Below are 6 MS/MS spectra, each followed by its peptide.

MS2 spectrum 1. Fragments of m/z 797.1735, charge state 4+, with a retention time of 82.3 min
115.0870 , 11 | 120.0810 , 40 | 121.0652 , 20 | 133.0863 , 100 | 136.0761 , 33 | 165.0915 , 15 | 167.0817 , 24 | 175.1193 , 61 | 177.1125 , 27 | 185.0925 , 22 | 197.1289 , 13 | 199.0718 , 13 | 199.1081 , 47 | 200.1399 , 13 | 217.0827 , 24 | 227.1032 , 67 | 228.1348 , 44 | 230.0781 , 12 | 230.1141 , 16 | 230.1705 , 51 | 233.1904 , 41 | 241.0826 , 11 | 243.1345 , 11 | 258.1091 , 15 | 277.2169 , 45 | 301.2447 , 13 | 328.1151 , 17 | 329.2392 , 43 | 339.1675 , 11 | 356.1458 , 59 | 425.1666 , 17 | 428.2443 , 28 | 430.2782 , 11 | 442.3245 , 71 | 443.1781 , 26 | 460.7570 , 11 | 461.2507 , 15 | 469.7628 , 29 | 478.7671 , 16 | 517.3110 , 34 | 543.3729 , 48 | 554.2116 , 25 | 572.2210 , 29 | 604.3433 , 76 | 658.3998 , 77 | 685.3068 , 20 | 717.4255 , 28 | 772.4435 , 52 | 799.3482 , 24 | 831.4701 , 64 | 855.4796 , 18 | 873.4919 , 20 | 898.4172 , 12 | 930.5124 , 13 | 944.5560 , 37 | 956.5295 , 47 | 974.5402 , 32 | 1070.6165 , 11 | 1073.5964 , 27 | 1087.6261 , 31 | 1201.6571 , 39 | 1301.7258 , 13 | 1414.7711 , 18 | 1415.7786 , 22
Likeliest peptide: (+229.16)-VITN(+0.98)NTTLPEESELNVQELNLSSAALR
Probability correct: 90%
Alternatives: (+229.16)-VITNN(+0.98)TTLPEESELNVQELNLSSAALR (5%)
The fragments leave the site open.
Ion assignments (top candidate):
mz,ion
175.1193,y1+
199.0718,int. TN(+0.98)-H2O
199.1081,int. PE-CO
200.1399,int. LN-CO
217.0827,int. TN(+0.98)
227.1032,int. PE
228.1348,int. LN
230.0781,int. N(+0.98)N
230.1141,int. SAA
230.1705,intact tag
243.1345,int. EL
258.1091,int. QE
301.2447,a1+
329.2392,b1+
356.1458,int. PEE
430.2782,y4+
442.3245,b2+
443.1781,int. PEES
517.3110,y5+
543.3729,b3+
572.2210,int. PEESE
604.3433,y6+
658.3998,b4+
685.3068,int. PEESEL
717.4255,y7+
772.4435,b5+
831.4701,y8+
855.4796,b6-H2O+
873.4919,b6+
944.5560,y9+
956.5295,b7-H2O+
974.5402,b7+
1073.5964,y10+
1087.6261,b8+
1201.6571,y11+
1414.7711,y13+
1415.7786,y13+ isotope

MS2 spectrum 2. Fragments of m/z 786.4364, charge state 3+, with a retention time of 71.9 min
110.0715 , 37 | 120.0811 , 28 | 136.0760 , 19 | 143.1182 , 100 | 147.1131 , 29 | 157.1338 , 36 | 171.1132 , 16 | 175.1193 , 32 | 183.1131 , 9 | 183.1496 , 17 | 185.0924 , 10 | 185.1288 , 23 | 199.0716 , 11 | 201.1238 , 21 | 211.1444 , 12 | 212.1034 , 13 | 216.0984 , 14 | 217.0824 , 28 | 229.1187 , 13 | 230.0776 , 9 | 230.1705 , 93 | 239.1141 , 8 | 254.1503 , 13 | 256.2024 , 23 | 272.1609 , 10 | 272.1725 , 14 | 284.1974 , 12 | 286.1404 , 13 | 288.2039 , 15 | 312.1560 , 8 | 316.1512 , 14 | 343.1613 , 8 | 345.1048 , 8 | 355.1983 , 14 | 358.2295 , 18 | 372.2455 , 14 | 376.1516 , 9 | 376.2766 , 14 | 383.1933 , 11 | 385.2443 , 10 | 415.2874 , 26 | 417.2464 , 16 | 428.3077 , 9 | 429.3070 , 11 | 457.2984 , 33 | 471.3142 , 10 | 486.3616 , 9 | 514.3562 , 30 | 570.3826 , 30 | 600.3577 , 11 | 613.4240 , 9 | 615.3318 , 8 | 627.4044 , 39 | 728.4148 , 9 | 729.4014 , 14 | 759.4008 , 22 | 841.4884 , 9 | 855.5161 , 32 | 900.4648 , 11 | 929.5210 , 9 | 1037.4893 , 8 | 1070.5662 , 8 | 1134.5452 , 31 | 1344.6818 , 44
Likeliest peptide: ALSEVVGK(+229.16)PLPYDNLDELR
Probability correct: 99%
Ion assignments:
mz,ion
136.0760,imm Y
157.1338,a2+
175.1193,y1+
185.1288,b2+
230.1705,intact tag
254.1503,b3-H2O+
272.1609,b3+
288.2039,y2+
316.1512,int. SEV
343.1613,int. DNL
376.1516,int. PYD
383.1933,b4-H2O+
417.2464,y3+
514.3562,int. VGK(+229.16)
613.4240,int. VVGK(+229.16)
759.4008,y6+
929.5210,y14++
1037.4893,y8+
1134.5452,y9+
1344.6818,y11+

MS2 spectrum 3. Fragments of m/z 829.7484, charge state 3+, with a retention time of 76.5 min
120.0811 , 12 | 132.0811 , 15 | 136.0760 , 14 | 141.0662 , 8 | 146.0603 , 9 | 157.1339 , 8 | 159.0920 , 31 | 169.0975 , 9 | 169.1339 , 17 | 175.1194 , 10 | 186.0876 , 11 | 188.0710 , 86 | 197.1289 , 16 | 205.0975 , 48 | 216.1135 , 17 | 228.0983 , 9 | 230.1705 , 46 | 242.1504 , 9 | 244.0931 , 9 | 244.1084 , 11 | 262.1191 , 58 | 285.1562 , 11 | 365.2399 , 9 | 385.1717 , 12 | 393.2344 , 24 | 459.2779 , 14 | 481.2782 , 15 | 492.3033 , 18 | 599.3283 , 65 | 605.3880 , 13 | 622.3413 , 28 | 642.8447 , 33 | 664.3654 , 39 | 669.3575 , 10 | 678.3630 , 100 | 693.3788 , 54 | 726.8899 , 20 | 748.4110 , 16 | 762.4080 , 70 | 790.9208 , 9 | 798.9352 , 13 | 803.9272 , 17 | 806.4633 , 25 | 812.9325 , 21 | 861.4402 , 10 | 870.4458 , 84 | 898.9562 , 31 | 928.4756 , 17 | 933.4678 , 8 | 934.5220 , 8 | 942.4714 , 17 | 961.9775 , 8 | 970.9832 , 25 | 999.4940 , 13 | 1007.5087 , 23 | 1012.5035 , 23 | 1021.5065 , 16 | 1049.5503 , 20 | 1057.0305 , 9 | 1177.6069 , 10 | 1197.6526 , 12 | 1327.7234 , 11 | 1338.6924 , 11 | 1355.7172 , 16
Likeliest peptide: (+229.16)-YVLTGRYDSAPATDGSGTALGW
Probability correct: 99%
Ion assignments:
mz,ion
136.0760,imm Y
159.0920,imm W
169.0975,int. AP
205.0975,y1+
230.1705,intact tag
242.1504,int. ALG
244.1084,y2-H2O+
262.1191,y2+
365.2399,a1+
385.1717,int. PATD
393.2344,b1+
492.3033,b2+
599.3283,b8++
605.3880,b3+
642.8447,b9++
669.3575,b10-H2O++
678.3630,b10++
726.8899,b11++
762.4080,b12++
803.9272,b13-H2O++
812.9325,b13++
861.4402,b14-H2O++
870.4458,b14++
898.9562,b15++
933.4678,b16-H2O++
942.4714,b16++
961.9775,b17-H2O++
970.9832,b17++
1012.5035,b18-H2O++
1021.5065,b18++
1057.0305,b19++
1197.6526,b8+
1327.7234,a10+
1338.6924,b10-NH3+
1355.7172,b10+

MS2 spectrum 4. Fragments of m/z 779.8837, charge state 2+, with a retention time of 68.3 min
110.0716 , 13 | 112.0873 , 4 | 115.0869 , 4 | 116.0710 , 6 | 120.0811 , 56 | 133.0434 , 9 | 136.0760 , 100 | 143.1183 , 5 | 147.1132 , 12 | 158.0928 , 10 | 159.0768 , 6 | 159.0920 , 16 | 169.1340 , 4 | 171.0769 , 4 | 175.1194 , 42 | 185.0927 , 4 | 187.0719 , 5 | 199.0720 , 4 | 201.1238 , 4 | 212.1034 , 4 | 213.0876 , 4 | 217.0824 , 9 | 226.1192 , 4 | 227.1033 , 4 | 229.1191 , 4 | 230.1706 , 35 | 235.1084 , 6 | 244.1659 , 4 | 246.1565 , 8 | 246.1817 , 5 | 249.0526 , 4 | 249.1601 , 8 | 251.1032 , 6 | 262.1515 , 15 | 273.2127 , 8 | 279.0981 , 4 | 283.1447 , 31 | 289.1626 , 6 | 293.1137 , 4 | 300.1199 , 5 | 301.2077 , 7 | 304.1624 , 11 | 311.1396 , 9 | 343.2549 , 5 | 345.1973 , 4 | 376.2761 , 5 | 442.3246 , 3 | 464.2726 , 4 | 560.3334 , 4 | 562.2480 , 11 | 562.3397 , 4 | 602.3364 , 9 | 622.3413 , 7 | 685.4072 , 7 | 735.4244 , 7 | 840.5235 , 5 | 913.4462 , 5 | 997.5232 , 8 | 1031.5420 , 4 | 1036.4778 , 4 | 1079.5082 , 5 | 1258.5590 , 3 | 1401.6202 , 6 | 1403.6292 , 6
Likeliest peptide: (+229.16)-AYTGLFDEEER
Probability correct: 99%
Ion assignments:
mz,ion
112.0873,imm R-NH3
120.0811,imm F
136.0760,imm Y
158.0928,y1-NH3+
159.0768,int. TG
175.1194,y1+
230.1706,intact tag
273.2127,a1+
301.2077,b1+
304.1624,y2+
464.2726,b2+
562.2480,y4+
622.3413,b4+
735.4244,b5+
997.5232,b7+
1258.5590,y10+

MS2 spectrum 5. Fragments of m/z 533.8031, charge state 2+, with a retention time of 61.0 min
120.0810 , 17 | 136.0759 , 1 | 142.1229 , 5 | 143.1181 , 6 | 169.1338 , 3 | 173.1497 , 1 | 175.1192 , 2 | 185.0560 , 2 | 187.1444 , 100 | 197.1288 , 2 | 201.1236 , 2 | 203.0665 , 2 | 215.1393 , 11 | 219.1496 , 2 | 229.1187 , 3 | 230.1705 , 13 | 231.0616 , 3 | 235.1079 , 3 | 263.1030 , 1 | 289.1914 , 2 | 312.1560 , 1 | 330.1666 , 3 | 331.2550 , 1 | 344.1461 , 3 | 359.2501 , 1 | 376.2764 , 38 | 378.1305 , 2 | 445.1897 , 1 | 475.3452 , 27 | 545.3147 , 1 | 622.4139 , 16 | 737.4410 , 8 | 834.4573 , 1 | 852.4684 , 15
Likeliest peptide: TLDDFVK(+229.16)
Probability correct: 99%
Ion assignments:
mz,ion
120.0810,imm F
187.1444,a2+
197.1288,b2-H2O+
201.1236,int. LD-CO
203.0665,int. DD-CO
215.1393,b2+
229.1187,int. LD
230.1705,intact tag
231.0616,int. DD
235.1079,int. DF-CO
263.1030,int. DF
312.1560,b3-H2O+
330.1666,b3+
344.1461,int. LDD
359.2501,y1-NH3+
376.2764,y1+
378.1305,int. DDF
445.1897,b4+
475.3452,y2+
622.4139,y3+
737.4410,y4+
834.4573,y5-H2O+
852.4684,y5+

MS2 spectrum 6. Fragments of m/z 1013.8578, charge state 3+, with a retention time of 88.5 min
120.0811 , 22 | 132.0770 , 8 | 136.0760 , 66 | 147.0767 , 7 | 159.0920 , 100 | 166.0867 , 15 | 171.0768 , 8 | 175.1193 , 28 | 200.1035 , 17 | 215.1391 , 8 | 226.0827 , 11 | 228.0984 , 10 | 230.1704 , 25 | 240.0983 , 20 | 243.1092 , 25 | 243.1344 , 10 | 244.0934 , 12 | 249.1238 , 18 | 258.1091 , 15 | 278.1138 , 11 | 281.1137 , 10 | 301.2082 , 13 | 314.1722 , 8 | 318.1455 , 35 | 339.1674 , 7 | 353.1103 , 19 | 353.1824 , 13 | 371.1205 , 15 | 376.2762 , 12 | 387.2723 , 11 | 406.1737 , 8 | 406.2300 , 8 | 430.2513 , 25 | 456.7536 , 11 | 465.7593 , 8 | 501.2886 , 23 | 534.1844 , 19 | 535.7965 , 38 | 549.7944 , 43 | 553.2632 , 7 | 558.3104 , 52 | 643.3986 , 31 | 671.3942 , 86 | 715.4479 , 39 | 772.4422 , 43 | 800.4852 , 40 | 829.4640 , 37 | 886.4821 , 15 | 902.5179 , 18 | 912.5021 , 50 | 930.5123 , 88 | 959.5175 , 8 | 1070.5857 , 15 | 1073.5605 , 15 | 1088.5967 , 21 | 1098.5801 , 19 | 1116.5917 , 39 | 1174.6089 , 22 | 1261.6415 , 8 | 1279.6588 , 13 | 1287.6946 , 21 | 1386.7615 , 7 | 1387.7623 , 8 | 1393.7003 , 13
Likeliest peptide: EQLEAAAQALLGSDQQVLTNEDGSALLVR
Probability correct: 90%
Ion assignments:
mz,ion
175.1193,y1+
240.0983,b2-H2O+
258.1091,b2+
353.1824,b3-H2O+
387.2723,y3+
553.2632,b5-H2O+
715.4479,y7+
959.5175,y9+
1073.5605,y10+
1174.6089,y11+
1287.6946,y12+
1386.7615,y13+
1387.7623,y13+ isotope

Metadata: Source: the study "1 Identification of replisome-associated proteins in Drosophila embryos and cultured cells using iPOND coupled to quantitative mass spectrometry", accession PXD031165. Sampled organism(s): Drosophila melanogaster. Conditions of this sample: extract: iPOND streptavidin pull-down of EdU-labelled nascent chromatin; multiplexed conditions: EdU pulse and thymidine chase replicates. Peptides were produced with trypsin as the protease. Precursor fragmentation: HCD.